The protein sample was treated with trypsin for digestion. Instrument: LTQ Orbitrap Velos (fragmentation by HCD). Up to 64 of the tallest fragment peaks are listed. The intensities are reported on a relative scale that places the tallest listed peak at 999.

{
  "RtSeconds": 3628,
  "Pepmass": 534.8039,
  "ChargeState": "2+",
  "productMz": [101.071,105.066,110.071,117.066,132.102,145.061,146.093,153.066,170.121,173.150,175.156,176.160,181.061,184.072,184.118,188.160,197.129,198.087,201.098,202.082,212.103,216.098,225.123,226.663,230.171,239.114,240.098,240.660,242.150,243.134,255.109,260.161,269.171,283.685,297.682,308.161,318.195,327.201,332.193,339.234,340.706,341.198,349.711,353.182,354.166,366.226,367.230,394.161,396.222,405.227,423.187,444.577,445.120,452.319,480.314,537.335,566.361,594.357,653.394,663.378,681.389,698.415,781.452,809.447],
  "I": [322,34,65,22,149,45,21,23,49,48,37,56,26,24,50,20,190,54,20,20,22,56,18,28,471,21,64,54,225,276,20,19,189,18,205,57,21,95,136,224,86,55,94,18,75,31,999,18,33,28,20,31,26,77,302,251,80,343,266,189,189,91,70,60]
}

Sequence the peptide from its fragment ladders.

The precursor, m/z 534.8039 with charge state 2+, has neutral mass 1067.593 Da.

Reading the b ions from the N-terminus, with a proton (1.007) as the start:
b1 367.230: +366.223 = H with the terminal +229.16
b2 480.314: +113.084 = L/I
b3 537.335: +57.021 = G
b4 594.357: +57.022 = G
b5 681.389: +87.032 = S
b6 809.447: +128.058 = Q
Spacing between the final b ion and MH+ minus water: 241.14 = a gap consistent with L/I + Q

Result: [+229.1629]-HLGGSQ<241.14>, incomplete where a mass is shown. I and L are not distinguished.

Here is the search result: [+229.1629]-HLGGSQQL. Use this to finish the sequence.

QL weighs 241.143, for the gap of 241.14.
The peptide's calculated mass is 1067.593 Da.

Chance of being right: 99%
Fragment ions:
- 132.102: y1
- 260.161: y2
- 367.230: b1
- 480.314: b2
- 537.335: b3
- 594.357: b4
- 297.682: b4++
- 681.389: b5
- 341.198: b5++
- 809.447: b6
- 405.227: b6++
- 242.150: y2-H2O
- 243.134: y2-NH3
- 663.378: b5-H2O
- 332.193: b5-H2O++
- 396.222: b6-H2O++
- 339.234: a1
- 452.319: a2
- 566.361: a4
- 653.394: a5
- 781.452: a6
- 117.066: int GS-CO
- 145.061: int GS
- 184.072: int GGS-H2O
- 198.087: int SQ-H2O
- 202.082: int GGS
- 216.098: int SQ
- 101.071: Imm-Q
- 110.071: Imm-H
- 230.171: cleaved tag